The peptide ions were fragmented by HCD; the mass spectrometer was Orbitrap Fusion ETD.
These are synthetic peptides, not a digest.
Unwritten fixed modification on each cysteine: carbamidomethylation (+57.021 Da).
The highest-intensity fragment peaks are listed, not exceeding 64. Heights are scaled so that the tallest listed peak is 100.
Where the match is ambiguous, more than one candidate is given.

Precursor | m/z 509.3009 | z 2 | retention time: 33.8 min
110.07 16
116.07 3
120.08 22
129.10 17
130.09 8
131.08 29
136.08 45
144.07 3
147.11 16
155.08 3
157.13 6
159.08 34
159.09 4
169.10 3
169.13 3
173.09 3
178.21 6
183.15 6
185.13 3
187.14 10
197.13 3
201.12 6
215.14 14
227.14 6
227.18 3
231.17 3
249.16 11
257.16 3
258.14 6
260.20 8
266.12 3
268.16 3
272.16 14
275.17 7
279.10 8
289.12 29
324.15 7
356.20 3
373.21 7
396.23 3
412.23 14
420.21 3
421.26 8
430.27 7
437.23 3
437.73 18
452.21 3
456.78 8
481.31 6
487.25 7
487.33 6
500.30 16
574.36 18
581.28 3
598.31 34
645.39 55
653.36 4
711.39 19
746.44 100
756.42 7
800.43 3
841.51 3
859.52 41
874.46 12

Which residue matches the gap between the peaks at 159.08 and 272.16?
A gap of 113.08 fits leucine or isoleucine (L/I), residue mass 113.08.

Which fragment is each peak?
- y1 +K, 147.11
- y2 +L, 260.20
- y4 +NL, 487.33
- y5 +S, 574.36
- y6 +A, 645.39
- y7 +T, 746.44
- y8 +L, 859.52
- y8++, 430.27
- b2 +SA, 159.08
- b3 +L, 272.16
- b4 +T, 373.21
- y1-H2O, 129.10
- y1-NH3, 130.09
- y8-H2O, 841.51
- y8-H2O++, 421.26
- y9-H2O++, 456.78
- a2, 131.08
- int(TA-H2O), 155.08
- int(AL-CO), 157.13
- int(TA), 173.09
- int(AL), 185.13
- int(LT-CO), 187.14
- int(LT-H2O), 197.13
- int(LT), 215.14
- int(LL), 227.18

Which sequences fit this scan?
SALTASNLLK
Estimated probability: 0.99
Runners-up: none

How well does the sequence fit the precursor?
Computed m/z 509.3006, giving +0.6 ppm error.